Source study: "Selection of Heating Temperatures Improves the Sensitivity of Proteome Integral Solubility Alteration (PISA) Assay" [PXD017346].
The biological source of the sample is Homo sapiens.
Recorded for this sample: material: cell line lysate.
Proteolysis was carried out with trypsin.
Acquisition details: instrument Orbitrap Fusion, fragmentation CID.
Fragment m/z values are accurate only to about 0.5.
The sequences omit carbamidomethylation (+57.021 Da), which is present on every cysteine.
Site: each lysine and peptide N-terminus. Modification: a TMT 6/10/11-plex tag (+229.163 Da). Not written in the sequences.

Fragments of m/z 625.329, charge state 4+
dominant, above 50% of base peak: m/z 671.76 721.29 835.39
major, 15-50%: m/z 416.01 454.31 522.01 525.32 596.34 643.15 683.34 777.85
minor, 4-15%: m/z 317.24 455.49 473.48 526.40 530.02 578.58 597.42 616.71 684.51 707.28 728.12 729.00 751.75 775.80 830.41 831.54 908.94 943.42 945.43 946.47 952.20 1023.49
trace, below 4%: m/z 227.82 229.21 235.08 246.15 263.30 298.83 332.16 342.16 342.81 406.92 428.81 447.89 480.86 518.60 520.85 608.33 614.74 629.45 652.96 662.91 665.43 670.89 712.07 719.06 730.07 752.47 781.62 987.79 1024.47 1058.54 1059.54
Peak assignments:
y4++: 227.82
y2: 246.15
y5++: 263.30
y6++: 298.83
y3: 317.24
y7++: 342.16
y8++: 416.01
y4: 454.31
y4 M+1: 455.49
b8++: 522.01
y5: 525.32
y5 M+1: 526.40
y10++: 530.02
y6: 596.34
y6 M+1: 597.42
b10++: 643.15
b11++: 671.76
y7: 683.34
y7 M+1: 684.51
b12++: 721.29
y8: 830.41
b14++: 835.39
b15++: 908.94
y9: 945.43
y9 M+1: 946.47
b16++: 952.20
b18++: 1023.49
y10: 1058.54
Leading candidate: QSRPGTADLEGVIDFSAAHAAR (99%)
Modifications: only the fixed ones
Intensity explained: 77%
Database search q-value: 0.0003
Protein: Nucleic acid dioxygenase ALKBH1 (ALKBH1, Q13686)
Residues: 32-53
Species: Homo sapiens
Precursor neutral mass: 2497.287 Da